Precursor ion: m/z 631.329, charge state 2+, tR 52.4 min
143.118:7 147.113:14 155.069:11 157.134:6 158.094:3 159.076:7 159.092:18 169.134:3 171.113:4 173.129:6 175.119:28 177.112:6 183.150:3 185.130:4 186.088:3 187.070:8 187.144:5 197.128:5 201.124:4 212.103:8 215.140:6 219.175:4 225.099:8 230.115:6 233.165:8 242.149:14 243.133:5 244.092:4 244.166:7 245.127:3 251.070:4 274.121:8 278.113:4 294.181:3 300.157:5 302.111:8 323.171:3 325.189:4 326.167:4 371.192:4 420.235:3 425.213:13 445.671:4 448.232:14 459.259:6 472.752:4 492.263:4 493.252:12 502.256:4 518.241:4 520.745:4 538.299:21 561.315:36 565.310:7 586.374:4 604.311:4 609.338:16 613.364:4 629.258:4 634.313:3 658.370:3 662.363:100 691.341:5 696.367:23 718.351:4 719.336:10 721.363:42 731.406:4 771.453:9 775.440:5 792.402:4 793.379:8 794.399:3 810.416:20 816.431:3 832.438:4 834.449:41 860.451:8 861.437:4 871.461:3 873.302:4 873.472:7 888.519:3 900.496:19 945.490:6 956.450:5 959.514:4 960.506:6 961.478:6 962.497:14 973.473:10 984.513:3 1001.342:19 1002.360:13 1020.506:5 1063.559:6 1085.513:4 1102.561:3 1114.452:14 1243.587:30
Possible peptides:
1) GQ[Deamidated]LQLVEGNFR | confident, 99%
Modified residues: deamidation on Q2
Calculated monoisotopic mass: 1260.6463 Da
Bond coverage: 6 of 10
From protein: Laminin subunit alpha-5 (LAMA5, O15230)
Position in protein: 1760-1770
Species: Homo sapiens
Measured neutral mass: 1260.643 Da
Residues whose order the peaks leave open: G1-Q2, V6-E7, G8-F10
Fragment ions: 158.09 is y1-NH3 | 159.08 is a2 | 175.12 is y1 | 187.07 is b2 | 300.16 is b3 | 371.19 is int Q[Deamidated]LQ | 472.75 is y8-H2O++ | 493.25 is y4 | 538.30 is y9++ | 721.36 is y6 | 816.43 is y7-H2O | 834.45 is y7 | 945.49 is y8-NH3 | 962.50 is y8

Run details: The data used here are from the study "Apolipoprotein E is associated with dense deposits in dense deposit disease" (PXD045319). The sample was obtained from Homo sapiens. Experimental condition: material: laser-microdissected glomeruli (FFPE kidney biopsy); clinical group: dense deposit disease. The proteins had been digested by trypsin.